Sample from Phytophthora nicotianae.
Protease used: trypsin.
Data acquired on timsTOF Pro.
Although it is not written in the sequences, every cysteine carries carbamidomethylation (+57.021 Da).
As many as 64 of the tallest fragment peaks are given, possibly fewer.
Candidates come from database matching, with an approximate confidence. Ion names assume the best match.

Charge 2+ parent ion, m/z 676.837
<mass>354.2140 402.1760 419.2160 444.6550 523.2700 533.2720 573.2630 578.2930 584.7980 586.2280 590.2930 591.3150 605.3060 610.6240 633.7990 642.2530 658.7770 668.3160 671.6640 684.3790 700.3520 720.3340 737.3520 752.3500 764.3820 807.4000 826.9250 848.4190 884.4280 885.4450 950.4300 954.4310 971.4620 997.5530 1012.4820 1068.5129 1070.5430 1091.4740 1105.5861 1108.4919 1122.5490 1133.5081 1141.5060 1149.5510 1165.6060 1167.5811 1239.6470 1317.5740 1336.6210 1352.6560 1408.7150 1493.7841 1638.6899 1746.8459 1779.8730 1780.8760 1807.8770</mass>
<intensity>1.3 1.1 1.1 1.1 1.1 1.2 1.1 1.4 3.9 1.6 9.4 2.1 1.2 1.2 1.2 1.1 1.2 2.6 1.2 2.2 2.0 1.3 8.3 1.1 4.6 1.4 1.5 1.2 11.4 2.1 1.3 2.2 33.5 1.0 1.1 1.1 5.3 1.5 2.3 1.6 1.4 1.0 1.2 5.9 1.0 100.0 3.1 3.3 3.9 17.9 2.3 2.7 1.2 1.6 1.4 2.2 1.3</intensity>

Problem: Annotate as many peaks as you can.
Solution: 533.2720 = y5, 590.2930 = y6 +G, 737.3520 = y7 +F, 884.4280 = y8 +F, 971.4620 = y9 +S, 1070.5430 = y10 +V, 1167.5811 = y11 +P, 573.2630 = y6-NH3, 720.3340 = y7-NH3, 954.4310 = y9-NH3, 668.3160 = p-NH3++, 1352.6560 = p

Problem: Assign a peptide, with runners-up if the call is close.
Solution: GQPVSFFGNGNTK 0.99

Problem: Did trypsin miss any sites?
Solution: No.